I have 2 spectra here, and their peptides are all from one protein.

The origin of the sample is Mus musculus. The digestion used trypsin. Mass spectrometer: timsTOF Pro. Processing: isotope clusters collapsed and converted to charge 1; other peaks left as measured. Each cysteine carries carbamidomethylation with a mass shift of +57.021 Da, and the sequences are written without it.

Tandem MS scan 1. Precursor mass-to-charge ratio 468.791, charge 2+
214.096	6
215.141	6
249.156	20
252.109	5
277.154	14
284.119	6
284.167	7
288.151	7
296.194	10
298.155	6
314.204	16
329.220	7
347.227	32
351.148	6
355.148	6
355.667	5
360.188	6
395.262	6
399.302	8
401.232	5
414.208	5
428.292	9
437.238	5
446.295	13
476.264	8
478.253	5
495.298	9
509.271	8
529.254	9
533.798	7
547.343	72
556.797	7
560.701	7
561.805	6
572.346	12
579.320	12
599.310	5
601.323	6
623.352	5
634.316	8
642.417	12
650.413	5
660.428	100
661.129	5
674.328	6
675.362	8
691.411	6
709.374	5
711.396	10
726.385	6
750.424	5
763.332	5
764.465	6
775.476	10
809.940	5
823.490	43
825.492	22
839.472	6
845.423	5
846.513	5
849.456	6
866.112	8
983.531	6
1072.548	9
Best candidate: LYLTVLSK
Estimated confidence: near certain, 99%
Labelled peaks:
214.096	6	?
215.141	6	y4-NH3(2+)
249.156	20	a2
252.109	5	?
277.154	14	b2
284.119	6	?
284.167	7	?
288.151	7	?
296.194	10	int. LTV-H2O
298.155	6	?
314.204	16	int. LTV
329.220	7	y3-H2O
347.227	32	y3
351.148	6	?
355.148	6	?
355.667	5	?
360.188	6	?
395.262	6	?
399.302	8	?
401.232	5	?
414.208	5	?
428.292	9	?
437.238	5	?
446.295	13	y4
476.264	8	?
478.253	5	?
495.298	9	?
509.271	8	?
529.254	9	?
533.798	7	?
547.343	72	y5
556.797	7	?
560.701	7	?
561.805	6	?
572.346	12	b5-H2O
579.320	12	?
599.310	5	?
601.323	6	?
623.352	5	?
634.316	8	?
642.417	12	y6-H2O
650.413	5	?
660.428	100	y6
661.129	5	?
674.328	6	?
675.362	8	?
691.411	6	?
709.374	5	?
711.396	10	?
726.385	6	?
750.424	5	?
763.332	5	?
764.465	6	?
775.476	10	?
809.940	5	?
823.490	43	y7
825.492	22	?
839.472	6	?
845.423	5	?
846.513	5	?
849.456	6	?
866.112	8	?
983.531	6	?
1072.548	9	?

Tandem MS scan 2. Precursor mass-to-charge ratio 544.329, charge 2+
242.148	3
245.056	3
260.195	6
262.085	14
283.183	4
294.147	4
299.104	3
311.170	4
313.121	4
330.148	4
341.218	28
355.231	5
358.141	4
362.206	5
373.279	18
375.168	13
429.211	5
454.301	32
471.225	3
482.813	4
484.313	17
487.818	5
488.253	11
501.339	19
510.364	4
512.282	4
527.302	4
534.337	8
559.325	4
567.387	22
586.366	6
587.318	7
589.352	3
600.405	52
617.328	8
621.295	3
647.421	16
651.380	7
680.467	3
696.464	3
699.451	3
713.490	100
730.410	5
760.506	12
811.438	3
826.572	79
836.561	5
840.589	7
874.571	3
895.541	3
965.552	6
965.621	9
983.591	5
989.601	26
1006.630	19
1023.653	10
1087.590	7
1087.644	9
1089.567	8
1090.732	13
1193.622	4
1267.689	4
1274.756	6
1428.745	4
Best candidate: NM(+15.99)ILVQILK
Estimated confidence: near certain, 99%
Labelled peaks:
242.148	3	int. QI
245.056	3	b2-NH3
260.195	6	y2
262.085	14	b2
283.183	4	?
294.147	4	?
299.104	3	?
311.170	4	b3-CH4SO
313.121	4	?
330.148	4	?
341.218	28	int. LVQ
355.231	5	int. QIL
358.141	4	b3-NH3
362.206	5	?
373.279	18	y3
375.168	13	b3
429.211	5	?
454.301	32	int. ILVQ
471.225	3	b4-NH3
482.813	4	?
484.313	17	y4-NH3
487.818	5	?
488.253	11	b4
501.339	19	y4
510.364	4	?
512.282	4	?
527.302	4	?
534.337	8	?
559.325	4	a5
567.387	22	?
586.366	6	?
587.318	7	b5
589.352	3	?
600.405	52	y5
617.328	8	?
621.295	3	?
647.421	16	?
651.380	7	b6-CH4SO
680.467	3	?
696.464	3	y6-NH3
699.451	3	?
713.490	100	y6
730.410	5	?
760.506	12	?
811.438	3	b7-NH3
826.572	79	y7
836.561	5	?
840.589	7	?
874.571	3	?
895.541	3	?
965.552	6	?
965.621	9	?
983.591	5	?
989.601	26	?
1006.630	19	?
1023.653	10	?
1087.590	7	?
1087.644	9	precursor
1089.567	8	?
1090.732	13	?
1193.622	4	?
1267.689	4	?
1274.756	6	?
1428.745	4	?

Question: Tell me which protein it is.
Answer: Exportin-1 (Xpo1, Q6P5F9).

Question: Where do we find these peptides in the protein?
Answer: NMILVQILK (131-139), LYLTVLSK (408-415).

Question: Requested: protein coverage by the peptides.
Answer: 17 out of 1071 residues (2%).